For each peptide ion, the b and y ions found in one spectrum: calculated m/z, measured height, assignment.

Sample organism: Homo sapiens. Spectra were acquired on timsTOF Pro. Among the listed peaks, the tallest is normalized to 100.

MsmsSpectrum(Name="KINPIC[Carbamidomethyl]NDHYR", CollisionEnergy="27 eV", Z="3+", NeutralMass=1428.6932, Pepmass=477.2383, peakList={338.182: (13, "y2"), 356.229: (28, "b3"), 432.674: (41, "y6²⁺"), 453.282: (24, "b4"), 475.241: (63, "y3"), 478.237: (100, "b8²⁺"), 489.217: (14, "y7²⁺"), 537.743: (72, "y8²⁺"), 566.366: (30, "b5"), 590.268: (16, "y4"), 628.298: (14, "b10²⁺"), 704.311: (32, "y5"), 726.397: (7, "b6"), 864.342: (21, "y6"), 977.426: (8, "y7"), 1074.479: (48, "y8")})

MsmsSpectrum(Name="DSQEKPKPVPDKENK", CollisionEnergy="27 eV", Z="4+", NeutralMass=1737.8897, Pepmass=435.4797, peakList={261.156: (52, "y2"), 331.125: (19, "b3"), 365.690: (50, "y6²⁺"), 390.198: (27, "y3"), 407.209: (31, "b7²⁺"), 415.224: (23, "y7²⁺"), 455.735: (21, "b8²⁺"), 463.751: (16, "y8²⁺"), 518.293: (68, "y4"), 527.798: (20, "y9²⁺"), 553.796: (16, "b10²⁺"), 576.325: (41, "y10²⁺"), 588.262: (11, "b5"), 611.309: (13, "b11²⁺"), 633.320: (78, "y5"), 685.315: (18, "b6"), 704.893: (18, "y12²⁺"), 730.373: (100, "y6"), 812.439: (11, "y14²⁺"), 829.441: (10, "y7"), 926.494: (35, "y8"), 1054.589: (13, "y9")})

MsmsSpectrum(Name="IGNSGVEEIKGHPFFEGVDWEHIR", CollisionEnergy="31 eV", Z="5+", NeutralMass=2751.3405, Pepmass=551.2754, peakList={213.135: (43, "y3²⁺"), 288.203: (48, "y2"), 425.262: (92, "y3"), 428.209: (64, "y6²⁺"), 429.209: (33, "b5"), 506.254: (28, "y8²⁺"), 528.278: (70, "b6"), 542.785: (7, "b11²⁺"), 554.305: (42, "y4"), 611.315: (16, "b12²⁺"), 644.309: (28, "y10²⁺"), 657.320: (37, "b7"), 717.844: (31, "y11²⁺"), 740.384: (57, "y5"), 766.370: (65, "y12²⁺"), 786.363: (29, "b8"), 834.900: (35, "y13²⁺"), 855.411: (100, "y6"), 863.410: (28, "y14²⁺"), 927.458: (16, "y15²⁺"), 954.479: (33, "y7"), 984.000: (16, "y16²⁺"), 1011.501: (8, "y8"), 1048.521: (31, "y17²⁺"), 1113.042: (37, "y18²⁺"), 1140.543: (27, "y9"), 1287.612: (31, "y10"), 1289.622: (9, "b23²⁺"), 1434.680: (37, "y11")})

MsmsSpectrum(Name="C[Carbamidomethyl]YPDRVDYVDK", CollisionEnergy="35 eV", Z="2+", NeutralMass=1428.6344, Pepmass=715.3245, peakList={262.140: (58, "y2"), 324.101: (17, "b2"), 361.208: (20, "y3"), 524.271: (46, "y4"), 536.181: (43, "b4"), 639.298: (44, "y5"), 692.282: (37, "b5"), 791.350: (21, "b6"), 894.468: (29, "y7"), 906.377: (63, "b7"), 1009.495: (32, "y8"), 1069.441: (40, "b8"), 1106.548: (100, "y9"), 1168.509: (48, "b9"), 1283.536: (9, "b10")})

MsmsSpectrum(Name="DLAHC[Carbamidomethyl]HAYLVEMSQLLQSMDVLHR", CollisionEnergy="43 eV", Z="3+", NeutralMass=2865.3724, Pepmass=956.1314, peakList={300.155: (61, "b3"), 312.178: (30, "y2"), 403.174: (39, "b7²⁺"), 425.262: (53, "y3"), 437.214: (63, "b4"), 484.706: (40, "b8²⁺"), 493.248: (79, "y8²⁺"), 524.330: (86, "y4"), 541.248: (63, "b9²⁺"), 549.790: (63, "y9²⁺"), 590.782: (8, "b10²⁺"), 597.245: (55, "b5"), 606.332: (48, "y10²⁺"), 639.357: (44, "y5"), 655.303: (66, "b11²⁺"), 670.361: (52, "y11²⁺"), 713.877: (33, "y12²⁺"), 720.824: (85, "b12²⁺"), 734.304: (20, "b6"), 764.340: (47, "b13²⁺"), 770.398: (17, "y6"), 779.397: (76, "y13²⁺"), 805.341: (100, "b7"), 828.369: (40, "b14²⁺"), 843.919: (40, "y14²⁺"), 857.430: (76, "y7"), 884.911: (65, "b15²⁺"), 893.453: (8, "y15²⁺"), 941.453: (50, "b16²⁺"), 949.995: (34, "y16²⁺"), 968.404: (70, "b8"), 985.488: (81, "y8"), 1005.482: (85, "b17²⁺"), 1048.998: (37, "b18²⁺"), 1081.488: (41, "b9"), 1098.572: (35, "y9"), 1172.032: (21, "b20²⁺"), 1180.557: (18, "b10"), 1211.656: (40, "y10"), 1215.590: (44, "y20²⁺"), 1221.566: (31, "b21²⁺"), 1278.108: (20, "b22²⁺"), 1309.599: (9, "b11"), 1339.715: (35, "y11"), 1346.638: (47, "b23²⁺"), 1686.830: (52, "y14")})

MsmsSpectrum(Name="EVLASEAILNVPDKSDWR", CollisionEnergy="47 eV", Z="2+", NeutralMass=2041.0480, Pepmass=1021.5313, peakList={229.118: (62, "b2"), 342.202: (32, "b3"), 361.198: (95, "y2"), 413.239: (60, "b4"), 476.225: (60, "y3"), 500.271: (13, "b5"), 563.257: (67, "y4"), 629.314: (59, "b6"), 691.352: (81, "y5"), 700.351: (65, "b7"), 806.379: (31, "y6"), 813.435: (54, "b8"), 903.432: (100, "y7"), 926.519: (26, "b9"), 1002.500: (60, "y8"), 1040.562: (14, "b10"), 1116.543: (63, "y9"), 1139.631: (44, "b11"), 1229.627: (58, "y10"), 1342.711: (56, "y11"), 1413.749: (37, "y12")})

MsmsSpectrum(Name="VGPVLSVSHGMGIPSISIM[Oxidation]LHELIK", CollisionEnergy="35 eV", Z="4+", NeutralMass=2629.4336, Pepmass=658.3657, peakList={254.150: (53, "b3"), 260.197: (36, "y2"), 320.195: (21, "y5²⁺"), 353.218: (20, "b4"), 373.281: (48, "y3"), 450.255: (100, "y7²⁺"), 467.261: (57, "b10²⁺"), 502.324: (54, "y4"), 550.313: (62, "y9²⁺"), 617.834: (35, "b13²⁺"), 639.382: (35, "y5"), 650.371: (77, "y11²⁺"), 652.403: (9, "b7"), 698.897: (54, "y12²⁺"), 752.466: (32, "y6"), 755.439: (22, "y13²⁺"), 849.470: (47, "y15²⁺"), 866.477: (29, "b18²⁺"), 876.494: (23, "b9"), 899.502: (59, "y7"), 939.994: (23, "b19²⁺"), 996.536: (26, "b20²⁺"), 1012.586: (18, "y8"), 1083.077: (26, "y20²⁺"), 1099.618: (50, "y9"), 1121.577: (37, "b12"), 1139.619: (41, "y21²⁺"), 1212.702: (23, "y10"), 1396.787: (9, "y12")})

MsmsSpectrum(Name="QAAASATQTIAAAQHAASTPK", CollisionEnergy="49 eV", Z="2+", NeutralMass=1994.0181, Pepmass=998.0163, peakList={200.103: (40, "b2"), 244.166: (43, "y2"), 271.140: (66, "b3"), 342.177: (76, "b4"), 345.213: (45, "y3"), 429.209: (63, "b5"), 432.245: (100, "y4"), 500.246: (64, "b6"), 503.282: (78, "y5"), 574.320: (33, "y6"), 601.294: (55, "b7"), 711.378: (70, "y7"), 729.353: (96, "b8"), 830.400: (21, "b9"), 839.437: (42, "y8"), 910.474: (64, "y9"), 943.484: (35, "b10"), 981.511: (45, "y10"), 1014.521: (25, "b11"), 1052.548: (38, "y11"), 1165.632: (19, "y12"), 1266.680: (51, "y13"), 1394.739: (11, "y14"), 1492.750: (20, "b16"), 1566.823: (38, "y16")})

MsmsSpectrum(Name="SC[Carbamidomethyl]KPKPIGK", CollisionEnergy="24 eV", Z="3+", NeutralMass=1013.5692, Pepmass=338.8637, peakList={204.134: (55, "y2"), 271.687: (55, "y5²⁺"), 317.218: (61, "y3"), 320.213: (35, "y6²⁺"), 384.261: (61, "y7²⁺"), 414.271: (100, "y4"), 464.276: (53, "y8²⁺"), 473.218: (65, "b4"), 542.366: (20, "y5"), 639.419: (63, "y6")})

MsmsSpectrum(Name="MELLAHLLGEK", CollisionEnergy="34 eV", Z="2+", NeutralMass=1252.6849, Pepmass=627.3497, peakList={261.090: (43, "b2"), 276.155: (22, "y2"), 333.177: (38, "y3"), 374.174: (100, "b3"), 446.261: (42, "y4"), 487.258: (21, "b4"), 558.296: (17, "b5"), 559.345: (46, "y5"), 695.354: (19, "b6"), 696.404: (66, "y6"), 767.441: (72, "y7"), 808.439: (15, "b7"), 880.525: (23, "y8"), 921.523: (2, "b8"), 978.544: (8, "b9"), 993.609: (25, "y9"), 1107.587: (8, "b10"), 1122.652: (25, "y10")})

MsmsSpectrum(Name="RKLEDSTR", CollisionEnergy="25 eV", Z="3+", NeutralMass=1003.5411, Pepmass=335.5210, peakList={276.167: (69, "y2"), 285.203: (94, "b2"), 321.682: (49, "b5²⁺"), 363.199: (95, "y3"), 398.287: (28, "b3"), 478.226: (100, "y4"), 607.268: (76, "y5"), 642.357: (23, "b5")})

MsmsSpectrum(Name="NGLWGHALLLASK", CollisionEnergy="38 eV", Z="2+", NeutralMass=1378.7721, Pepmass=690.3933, peakList={234.145: (28, "y2"), 285.156: (33, "b3"), 305.182: (48, "y3"), 418.266: (91, "y4"), 471.235: (36, "b4"), 528.257: (39, "b5"), 531.350: (20, "y5"), 644.434: (47, "y6"), 665.315: (100, "b6"), 715.471: (17, "y7"), 736.353: (49, "b7"), 849.437: (20, "b8"), 852.530: (50, "y8"), 909.552: (68, "y9"), 962.521: (20, "b9"), 1075.605: (8, "b10"), 1095.631: (17, "y10"), 1146.642: (24, "b11")})

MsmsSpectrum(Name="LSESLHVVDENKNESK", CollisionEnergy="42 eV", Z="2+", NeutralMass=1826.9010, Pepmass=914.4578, peakList={417.198: (47, "b4"), 477.230: (59, "y4"), 530.282: (100, "b5"), 667.341: (73, "b6"), 766.409: (74, "b7"), 963.438: (59, "y8"), 980.505: (32, "b9"), 1298.634: (47, "y11")})